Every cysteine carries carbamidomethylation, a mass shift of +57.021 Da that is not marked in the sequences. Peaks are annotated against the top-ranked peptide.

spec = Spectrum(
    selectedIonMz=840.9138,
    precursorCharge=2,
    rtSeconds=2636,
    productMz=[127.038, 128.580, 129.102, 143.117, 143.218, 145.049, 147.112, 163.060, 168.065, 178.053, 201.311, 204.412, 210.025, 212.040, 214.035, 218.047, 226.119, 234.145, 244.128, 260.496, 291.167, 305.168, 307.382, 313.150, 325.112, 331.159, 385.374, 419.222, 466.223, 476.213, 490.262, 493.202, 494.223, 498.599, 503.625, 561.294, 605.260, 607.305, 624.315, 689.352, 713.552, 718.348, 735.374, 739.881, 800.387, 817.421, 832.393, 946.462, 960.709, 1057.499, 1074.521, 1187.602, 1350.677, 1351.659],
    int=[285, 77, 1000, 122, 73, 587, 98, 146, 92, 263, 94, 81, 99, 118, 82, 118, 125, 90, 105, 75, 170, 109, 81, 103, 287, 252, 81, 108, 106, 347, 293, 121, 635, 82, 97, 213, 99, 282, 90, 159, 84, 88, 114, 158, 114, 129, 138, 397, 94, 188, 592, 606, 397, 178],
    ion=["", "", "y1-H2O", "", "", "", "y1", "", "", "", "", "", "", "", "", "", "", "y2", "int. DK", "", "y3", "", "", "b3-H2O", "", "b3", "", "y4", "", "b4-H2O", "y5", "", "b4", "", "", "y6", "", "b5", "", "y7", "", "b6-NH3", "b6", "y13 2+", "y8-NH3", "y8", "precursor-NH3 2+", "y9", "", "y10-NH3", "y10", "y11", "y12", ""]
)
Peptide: SDKYLQEQQAAQGSK
Reliability: very high, 99%
PTMs: none; Elemental formula: C70H113N21O27; Calculated mass: 1679.8115 Da; Backbone bonds with an ion: 13 of 14; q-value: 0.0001; Order not fixed by the main ion series: S1-D2

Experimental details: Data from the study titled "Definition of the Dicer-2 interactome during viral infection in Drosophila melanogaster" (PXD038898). Sample from Drosophila melanogaster. Sample conditions: material: whole adult flies; extract: anti-GFP immunoprecipitate. enzyme=trypsin. Recorded on Q Exactive.